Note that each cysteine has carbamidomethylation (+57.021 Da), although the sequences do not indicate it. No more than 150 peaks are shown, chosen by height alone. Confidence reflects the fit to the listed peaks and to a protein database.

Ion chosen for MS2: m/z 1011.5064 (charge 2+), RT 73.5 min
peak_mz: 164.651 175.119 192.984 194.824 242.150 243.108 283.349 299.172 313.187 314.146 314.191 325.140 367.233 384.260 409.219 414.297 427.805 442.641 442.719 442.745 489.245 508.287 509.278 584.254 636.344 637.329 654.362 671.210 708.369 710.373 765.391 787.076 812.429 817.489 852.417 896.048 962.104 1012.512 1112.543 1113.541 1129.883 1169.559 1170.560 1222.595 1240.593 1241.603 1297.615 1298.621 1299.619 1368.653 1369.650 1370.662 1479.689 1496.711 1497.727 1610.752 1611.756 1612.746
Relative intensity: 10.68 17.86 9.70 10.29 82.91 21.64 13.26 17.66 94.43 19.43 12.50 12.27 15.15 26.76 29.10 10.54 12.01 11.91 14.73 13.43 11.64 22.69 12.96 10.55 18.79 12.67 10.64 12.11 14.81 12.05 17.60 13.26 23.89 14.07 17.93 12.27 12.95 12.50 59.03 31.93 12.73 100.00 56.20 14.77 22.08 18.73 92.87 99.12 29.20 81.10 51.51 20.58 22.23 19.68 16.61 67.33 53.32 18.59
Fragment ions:
175.119: y1
242.150: b2
243.108: internal NQ
299.172: internal QAV
313.187: b3
314.146: internal NQA
314.191: b3 13C
409.219: y3
508.287: y4
636.344: y5
637.329: b6-17
654.362: b6
708.369: b7-17
765.391: y6
852.417: y7
1112.543: y9
1113.541: y9 13C
1169.559: y10
1170.560: y10 13C
1222.595: y11-18
1240.593: y11
1241.603: y11 13C
1297.615: y12
1298.621: y12 13C
1299.619: y12 13C2
1368.653: y13
1369.650: y13 13C
1370.662: y13 13C2
1479.689: y14-17
1496.711: y14
1497.727: y14 13C
1610.752: y15
1611.756: y15 13C
1612.746: y15 13C2
Best hit: LQAVNQAGAGPYSEQVSFR
Confidence: 99%
Molecular formula: C88H136N26O29
Theoretical neutral mass: 2020.9967 Da
Explained intensity: 80%
Bonds covered: 15 of 18
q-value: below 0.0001
Species: Dicentrarchus labrax

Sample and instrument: Species: Dicentrarchus labrax. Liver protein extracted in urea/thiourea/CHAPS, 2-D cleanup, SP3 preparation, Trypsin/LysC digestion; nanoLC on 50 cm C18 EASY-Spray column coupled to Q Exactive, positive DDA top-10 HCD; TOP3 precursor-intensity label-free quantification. Sample conditions: material: liver; time: 85 days of feeding. Enzyme used for proteolysis: trypsin. Spectra were acquired on Q Exactive.